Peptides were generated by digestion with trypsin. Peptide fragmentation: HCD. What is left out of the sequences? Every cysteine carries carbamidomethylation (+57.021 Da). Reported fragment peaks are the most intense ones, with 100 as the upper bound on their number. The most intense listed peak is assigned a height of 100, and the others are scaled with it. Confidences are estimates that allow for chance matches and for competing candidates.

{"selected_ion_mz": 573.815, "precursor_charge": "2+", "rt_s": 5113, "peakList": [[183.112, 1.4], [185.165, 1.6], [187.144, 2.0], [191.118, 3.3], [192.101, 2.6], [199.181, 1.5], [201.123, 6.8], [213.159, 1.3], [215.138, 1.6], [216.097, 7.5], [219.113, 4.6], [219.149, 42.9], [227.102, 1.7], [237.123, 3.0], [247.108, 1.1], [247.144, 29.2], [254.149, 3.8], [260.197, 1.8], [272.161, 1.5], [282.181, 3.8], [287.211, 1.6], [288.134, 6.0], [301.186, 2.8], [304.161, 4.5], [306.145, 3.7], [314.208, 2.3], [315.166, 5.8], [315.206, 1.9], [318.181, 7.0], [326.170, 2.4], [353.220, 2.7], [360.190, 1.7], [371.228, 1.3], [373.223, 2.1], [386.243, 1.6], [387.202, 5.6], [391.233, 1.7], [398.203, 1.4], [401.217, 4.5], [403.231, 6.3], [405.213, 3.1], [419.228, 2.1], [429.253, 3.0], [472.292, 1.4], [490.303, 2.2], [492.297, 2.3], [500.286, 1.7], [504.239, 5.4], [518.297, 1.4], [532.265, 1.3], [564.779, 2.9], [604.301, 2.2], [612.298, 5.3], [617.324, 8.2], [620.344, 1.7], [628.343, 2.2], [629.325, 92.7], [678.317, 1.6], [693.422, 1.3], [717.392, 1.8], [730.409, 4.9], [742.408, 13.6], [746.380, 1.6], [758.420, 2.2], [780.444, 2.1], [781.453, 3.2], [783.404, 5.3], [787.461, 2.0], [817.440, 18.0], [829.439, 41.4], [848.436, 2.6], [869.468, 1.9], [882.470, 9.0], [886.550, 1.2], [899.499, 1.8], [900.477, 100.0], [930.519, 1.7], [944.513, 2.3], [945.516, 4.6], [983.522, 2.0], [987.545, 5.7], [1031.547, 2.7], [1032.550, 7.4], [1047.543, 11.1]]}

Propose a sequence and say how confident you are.
- VFASLPQ[Deamidated]VER | very strong

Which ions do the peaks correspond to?
900.477 (y8), 629.325 (y5), 219.149 (a2), 829.439 (y7), 247.144 (b2), 742.408 (y6), 1047.543 (y9), 882.470 (y8-H2O), 318.181 (b3), 201.123 (internal-SL), 403.231 (y3), 288.134 (internal-FAS-H2O), 315.166 (y5++), 387.202 (b4-H2O), 612.298 (y5-NH3), 219.113 (internal-FA), 304.161 (y2), 254.149 (internal-ASL-H2O), 306.145 (internal-FAS), 191.118 (internal-FA-CO), 405.213 (b4), 326.170 (internal-PQ[Deamidated]V), 490.303 (a5), 419.228 (internal-FASL), 500.286 (b5-H2O), 227.102 (internal-PQ[Deamidated]), 272.161 (internal-ASL), 183.112 (internal-SL-H2O), 518.297 (b5)

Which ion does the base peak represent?
Ion: y8. m/z: 900.477. Corresponds to the last 8 residues (ASLPQVER), charge 1+.

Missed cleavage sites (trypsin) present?
Missed cleavages: none.